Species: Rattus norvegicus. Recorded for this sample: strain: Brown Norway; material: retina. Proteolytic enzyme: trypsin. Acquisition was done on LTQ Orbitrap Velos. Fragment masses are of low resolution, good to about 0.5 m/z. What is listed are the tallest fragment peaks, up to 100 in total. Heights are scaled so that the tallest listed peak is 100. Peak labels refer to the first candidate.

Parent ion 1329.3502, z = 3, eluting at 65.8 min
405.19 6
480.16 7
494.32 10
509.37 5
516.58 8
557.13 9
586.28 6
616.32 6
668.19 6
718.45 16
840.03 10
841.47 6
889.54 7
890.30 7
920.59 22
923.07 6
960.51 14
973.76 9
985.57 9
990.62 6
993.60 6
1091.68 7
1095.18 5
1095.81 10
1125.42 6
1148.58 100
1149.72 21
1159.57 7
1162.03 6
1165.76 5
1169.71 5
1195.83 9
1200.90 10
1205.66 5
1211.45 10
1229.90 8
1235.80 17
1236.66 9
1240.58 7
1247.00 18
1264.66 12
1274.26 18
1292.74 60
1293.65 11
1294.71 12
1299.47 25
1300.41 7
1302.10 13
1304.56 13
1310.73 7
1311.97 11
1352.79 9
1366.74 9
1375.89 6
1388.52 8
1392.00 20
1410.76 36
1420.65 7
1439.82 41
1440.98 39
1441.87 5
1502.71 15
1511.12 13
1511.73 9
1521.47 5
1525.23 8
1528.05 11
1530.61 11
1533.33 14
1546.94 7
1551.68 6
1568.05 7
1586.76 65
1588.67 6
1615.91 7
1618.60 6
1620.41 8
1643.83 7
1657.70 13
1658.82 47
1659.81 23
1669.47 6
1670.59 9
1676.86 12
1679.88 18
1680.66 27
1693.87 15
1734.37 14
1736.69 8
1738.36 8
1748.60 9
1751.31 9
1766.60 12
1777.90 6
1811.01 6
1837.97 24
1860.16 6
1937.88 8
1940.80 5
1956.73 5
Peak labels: [(480.16, "y3 +WFK"), (920.59, "y7"), (1148.58, "y9 +PM"), (1235.80, "y10 +S"), (1292.74, "y11 +G"), (1439.82, "y12 +F"), (1586.76, "y13 +F"), (1657.70, "y14 +A"), (1392.00, "y24²⁺"), (1693.87, "y29²⁺"), (1751.31, "y30²⁺ +N"), (1502.71, "b14"), (1200.90, "b22²⁺"), (1274.26, "b23²⁺ +F"), (960.51, "b9-NH3"), (1811.01, "b17-NH3"), (1410.76, "b26-H2O²⁺"), (1680.66, "b31-H2O²⁺"), (1837.97, "b33-H2O²⁺"), (1149.72, "y9 13C"), (1236.66, "y10 13C"), (1293.65, "y11 13C"), (1440.98, "y12 13C")]
Peptide: ILTSANTLYQVIANR(cit)PALLDC(cam)AFFGSPMPTIEWFK
Assignment confidence: 0.60
Not ruled out: ILTSANTLYQVIAN(deam)RPALLDC(cam)AFFGSPMPTIEWFK (0.20); ILTSANTLYQ(deam)VIANRPALLDC(cam)AFFGSPMPTIEWFK (0.05)
The site of the modification is ambiguous.
Precursor neutral mass: 3985.029 Da